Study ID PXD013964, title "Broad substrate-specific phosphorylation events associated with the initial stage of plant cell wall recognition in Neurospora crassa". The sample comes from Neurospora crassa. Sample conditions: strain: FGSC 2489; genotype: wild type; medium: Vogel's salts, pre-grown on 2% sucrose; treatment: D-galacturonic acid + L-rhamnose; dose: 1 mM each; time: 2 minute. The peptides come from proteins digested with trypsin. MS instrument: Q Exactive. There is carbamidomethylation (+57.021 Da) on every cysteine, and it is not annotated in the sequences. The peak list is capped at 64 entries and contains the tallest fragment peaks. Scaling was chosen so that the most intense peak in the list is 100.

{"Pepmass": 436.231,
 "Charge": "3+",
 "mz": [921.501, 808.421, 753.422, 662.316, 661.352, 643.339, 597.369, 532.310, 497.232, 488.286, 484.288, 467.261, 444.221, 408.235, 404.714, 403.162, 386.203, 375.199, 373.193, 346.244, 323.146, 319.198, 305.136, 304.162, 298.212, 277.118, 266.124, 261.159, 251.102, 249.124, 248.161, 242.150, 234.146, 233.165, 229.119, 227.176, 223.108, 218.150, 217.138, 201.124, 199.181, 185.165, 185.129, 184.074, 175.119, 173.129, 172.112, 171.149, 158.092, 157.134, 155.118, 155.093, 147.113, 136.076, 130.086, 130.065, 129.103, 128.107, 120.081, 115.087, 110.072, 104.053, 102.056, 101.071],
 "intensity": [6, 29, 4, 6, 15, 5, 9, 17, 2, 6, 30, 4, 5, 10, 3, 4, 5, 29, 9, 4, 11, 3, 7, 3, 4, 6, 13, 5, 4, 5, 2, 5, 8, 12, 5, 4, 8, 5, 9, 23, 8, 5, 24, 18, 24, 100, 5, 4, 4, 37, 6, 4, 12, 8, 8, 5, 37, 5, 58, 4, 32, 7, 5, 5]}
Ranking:
1) MIQALDFIAER: 98%
Modifications: none
Bonds covered: 6 of 10
Taxon: Neurospora crassa
Measured neutral mass: 1305.671 Da
Stretches of unproven order: M1-Q3, L5-F7
Peak labels: y(1)+ +R at 175.12 | y(2)+ +E at 304.16 | y(3)+ +A at 375.20 | y(4)+ +I at 488.29 | b(3)+ +MIQ at 373.19 | b(4)+ +A at 444.22 | y(1)-NH3+ at 158.09 | a(2)+ at 217.14 | imm. Q at 101.07 | imm. E at 102.06 | imm. M at 104.05 | imm. F at 120.08